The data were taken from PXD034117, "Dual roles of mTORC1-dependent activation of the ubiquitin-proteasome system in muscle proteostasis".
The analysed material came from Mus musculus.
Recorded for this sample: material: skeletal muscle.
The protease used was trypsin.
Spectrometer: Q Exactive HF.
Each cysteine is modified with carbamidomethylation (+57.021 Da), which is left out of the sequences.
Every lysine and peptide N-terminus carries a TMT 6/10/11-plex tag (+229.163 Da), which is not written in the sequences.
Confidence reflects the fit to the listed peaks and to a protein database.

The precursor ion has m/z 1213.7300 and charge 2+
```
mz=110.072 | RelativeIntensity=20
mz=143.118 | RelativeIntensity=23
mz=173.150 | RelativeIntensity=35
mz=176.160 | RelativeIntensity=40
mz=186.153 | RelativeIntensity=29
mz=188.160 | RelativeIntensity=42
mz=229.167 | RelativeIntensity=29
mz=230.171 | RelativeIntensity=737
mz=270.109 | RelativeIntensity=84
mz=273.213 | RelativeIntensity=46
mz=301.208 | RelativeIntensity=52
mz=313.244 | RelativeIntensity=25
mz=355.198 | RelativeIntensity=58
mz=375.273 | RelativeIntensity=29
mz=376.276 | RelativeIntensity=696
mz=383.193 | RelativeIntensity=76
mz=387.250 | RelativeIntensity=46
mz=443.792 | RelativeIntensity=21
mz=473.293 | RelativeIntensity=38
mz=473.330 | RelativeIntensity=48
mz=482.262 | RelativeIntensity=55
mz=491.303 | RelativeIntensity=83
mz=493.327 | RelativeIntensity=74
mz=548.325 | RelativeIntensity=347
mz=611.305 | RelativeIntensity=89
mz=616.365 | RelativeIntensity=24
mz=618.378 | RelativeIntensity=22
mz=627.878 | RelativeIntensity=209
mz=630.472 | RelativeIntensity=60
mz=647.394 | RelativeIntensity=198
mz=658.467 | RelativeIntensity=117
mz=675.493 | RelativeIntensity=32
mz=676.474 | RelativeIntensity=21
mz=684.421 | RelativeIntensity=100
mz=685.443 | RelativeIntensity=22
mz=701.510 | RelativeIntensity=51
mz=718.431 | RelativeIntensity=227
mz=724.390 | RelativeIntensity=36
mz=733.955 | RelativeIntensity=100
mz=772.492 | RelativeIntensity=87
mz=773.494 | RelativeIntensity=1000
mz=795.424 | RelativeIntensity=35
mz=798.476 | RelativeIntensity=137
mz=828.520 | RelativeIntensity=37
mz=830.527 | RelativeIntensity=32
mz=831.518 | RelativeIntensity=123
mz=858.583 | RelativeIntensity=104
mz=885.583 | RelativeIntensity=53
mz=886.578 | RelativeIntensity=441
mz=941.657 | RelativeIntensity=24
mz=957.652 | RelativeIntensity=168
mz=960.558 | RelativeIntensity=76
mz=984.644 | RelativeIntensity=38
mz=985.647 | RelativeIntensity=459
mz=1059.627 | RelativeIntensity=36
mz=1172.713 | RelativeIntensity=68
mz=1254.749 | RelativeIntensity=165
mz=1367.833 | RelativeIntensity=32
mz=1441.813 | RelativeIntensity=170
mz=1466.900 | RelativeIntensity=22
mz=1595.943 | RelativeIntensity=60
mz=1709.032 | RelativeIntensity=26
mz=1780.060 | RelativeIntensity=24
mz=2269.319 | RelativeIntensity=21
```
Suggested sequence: AKDIVPGDIVEIAVGDK
ID confidence: secure, 99%
Modifications: only the fixed ones | Elemental formula: C101[13C]12H191N22[15N]3O32 | Monoisotopic mass: 2425.4401 Da | Share of listed intensity explained: 86% | Bond coverage: 14 of 16 | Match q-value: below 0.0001 | Species: Mus musculus | Precursor neutral mass: 2425.445 Da | Stretches of unproven order: P6-D8
Peak assignments: 230.171 [whole tag], 270.109 [int PGD], 273.213 [a1], 301.208 [b1], 376.276 [y1], 383.193 [int PGDI], 473.293 [y2-H2O], 482.262 [int PGDIV], 491.303 [y2], 548.325 [y3], 611.305 [int PGDIVE], 627.878 [b8²⁺], 630.472 [a2], 647.394 [y4], 658.467 [b2], 684.421 [b9²⁺], 685.443 [int KDIV], 718.431 [y5], 733.955 [b10²⁺], 773.494 [b3], 798.476 [b11²⁺], 831.518 [y6], 858.583 [a4], 886.578 [b4], 957.652 [a5], 960.558 [y7], 985.647 [b5], 1059.627 [y8], 1172.713 [y9], 1254.749 [b8], 1367.833 [b9], 1441.813 [y12], 1466.900 [b10], 1595.943 [b11], 1709.032 [b12], 1780.060 [b13]